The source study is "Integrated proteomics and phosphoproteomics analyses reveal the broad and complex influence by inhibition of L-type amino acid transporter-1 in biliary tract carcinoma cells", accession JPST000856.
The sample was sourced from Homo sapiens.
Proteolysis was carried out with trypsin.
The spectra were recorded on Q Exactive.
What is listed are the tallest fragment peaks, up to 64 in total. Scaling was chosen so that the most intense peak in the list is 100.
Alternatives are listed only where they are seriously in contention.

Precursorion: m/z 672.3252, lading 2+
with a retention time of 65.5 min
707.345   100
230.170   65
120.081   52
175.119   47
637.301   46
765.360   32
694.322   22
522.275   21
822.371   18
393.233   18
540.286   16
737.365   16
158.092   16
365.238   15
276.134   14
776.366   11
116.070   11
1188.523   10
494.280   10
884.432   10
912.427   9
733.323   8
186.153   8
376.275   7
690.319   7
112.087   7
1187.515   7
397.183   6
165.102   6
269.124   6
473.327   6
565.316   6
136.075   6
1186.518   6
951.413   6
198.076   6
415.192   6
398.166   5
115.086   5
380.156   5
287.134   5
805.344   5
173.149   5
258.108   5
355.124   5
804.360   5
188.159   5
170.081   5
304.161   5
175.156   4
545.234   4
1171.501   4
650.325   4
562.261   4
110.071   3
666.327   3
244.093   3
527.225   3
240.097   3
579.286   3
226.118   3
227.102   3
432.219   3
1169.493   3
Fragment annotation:
* 112.087 = Imm-R-17
* 120.081 = Imm-F
* 136.075 = Imm-Y
* 158.092 = y1-17
* 175.119 = y1
* 230.170 = cleaved tag
* 287.134 = y2-17
* 304.161 = y2
* 365.238 = a1
* 393.233 = b1
* 415.192 = y3-17
* 432.219 = y3
* 494.280 = a2
* 522.275 = b2
* 562.261 = y4-17
* 579.286 = y4
* 737.365 = a4
* 765.360 = b4
* 804.360 = y6-18
* 805.344 = y6-17
* 822.371 = y6
* 884.432 = a5
* 912.427 = b5
* 951.413 = y7
Sequences that fit:
#1 (tmt)-YEENFQER, confident, 99%
Modified residues: a TMT 6/10/11-plex tag on the N-terminus | Matched intensity: 49% | Bond coverage: 6 of 7 | Measured neutral mass: 1342.636 Da | Peptide ends: one end was not made by the enzyme | Stretches of unproven order: E3-N4